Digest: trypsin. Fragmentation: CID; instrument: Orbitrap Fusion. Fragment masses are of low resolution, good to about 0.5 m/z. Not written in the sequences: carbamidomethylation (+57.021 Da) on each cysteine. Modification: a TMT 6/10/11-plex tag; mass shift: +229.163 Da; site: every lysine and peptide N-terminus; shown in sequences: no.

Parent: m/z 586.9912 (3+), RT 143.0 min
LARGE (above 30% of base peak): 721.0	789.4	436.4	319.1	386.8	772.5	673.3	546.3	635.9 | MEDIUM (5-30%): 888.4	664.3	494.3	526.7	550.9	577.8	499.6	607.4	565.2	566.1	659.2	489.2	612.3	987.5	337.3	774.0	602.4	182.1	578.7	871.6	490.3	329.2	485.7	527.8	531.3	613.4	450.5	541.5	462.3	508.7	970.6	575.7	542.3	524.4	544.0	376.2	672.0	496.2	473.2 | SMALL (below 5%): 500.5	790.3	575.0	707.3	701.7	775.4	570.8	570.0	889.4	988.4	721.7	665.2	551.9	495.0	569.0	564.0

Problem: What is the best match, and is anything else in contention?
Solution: STIAAVVNDLGGLHY (0.99)

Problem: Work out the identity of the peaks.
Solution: 182.1 [y1]; 319.1 [y2]; 489.2 [y4]; 546.3 [y5]; 659.2 [y6]; 888.4 [y8]; 987.5 [y9]; 494.3 [y9++]; 544.0 [y10++]; 721.7 [y14++]; 531.3 [b3]; 602.4 [b4]; 673.3 [b5]; 337.3 [b5++]; 772.5 [b6]; 386.8 [b6++]; 871.6 [b7]; 436.4 [b7++]; 550.9 [b9++]; 607.4 [b10++]; 635.9 [b11++]; 664.3 [b12++]; 721.0 [b13++]; 789.4 [b14++]; 889.4 [y8 isotope]; 988.4 [y9 isotope]

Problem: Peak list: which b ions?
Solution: b3, b4, b5, b6, b7, b9, b10, b11, b12, b13 and b14.

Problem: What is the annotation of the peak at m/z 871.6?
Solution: The signal at m/z 871.6 corresponds to b7, namely the first 7 residues (STIAAVV), charge 1+.

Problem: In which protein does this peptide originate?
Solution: Oxidoreductase (PAPYR_10855, A0ABQ8U529), residues 103 to 117.